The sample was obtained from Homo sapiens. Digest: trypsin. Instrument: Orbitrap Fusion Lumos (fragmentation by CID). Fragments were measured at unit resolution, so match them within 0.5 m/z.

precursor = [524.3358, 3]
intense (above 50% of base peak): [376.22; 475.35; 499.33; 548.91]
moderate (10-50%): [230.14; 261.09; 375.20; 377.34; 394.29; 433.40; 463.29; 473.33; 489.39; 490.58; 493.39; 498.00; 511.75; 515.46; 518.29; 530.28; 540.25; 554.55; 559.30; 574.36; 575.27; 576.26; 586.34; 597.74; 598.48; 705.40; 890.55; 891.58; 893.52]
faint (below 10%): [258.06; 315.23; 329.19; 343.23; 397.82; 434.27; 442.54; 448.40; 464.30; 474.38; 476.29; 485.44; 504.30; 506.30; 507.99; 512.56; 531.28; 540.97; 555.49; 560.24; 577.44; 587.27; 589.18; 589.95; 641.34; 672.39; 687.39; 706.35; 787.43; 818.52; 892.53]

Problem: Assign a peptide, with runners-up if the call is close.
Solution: DLK[TMT6plex]PSNIVVK[TMT6plex]
Estimated probability: 0.99

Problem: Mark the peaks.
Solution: 376.22 -> y1 | 377.34 -> y1 13C | 475.35 -> y2 | 476.29 -> y2 13C | 493.39 -> y7(2+) | 499.33 -> b7(2+) | 548.91 -> b8(2+) | 574.36 -> y3 | 575.27 -> y3 13C | 586.34 -> b3 | 587.27 -> b3 13C | 598.48 -> b9(2+) | 687.39 -> y4

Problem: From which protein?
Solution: Mitogen-activated protein kinase 8 (MAPK8, P45983), residues 151 to 160; number of other genes with the same peptide: 2.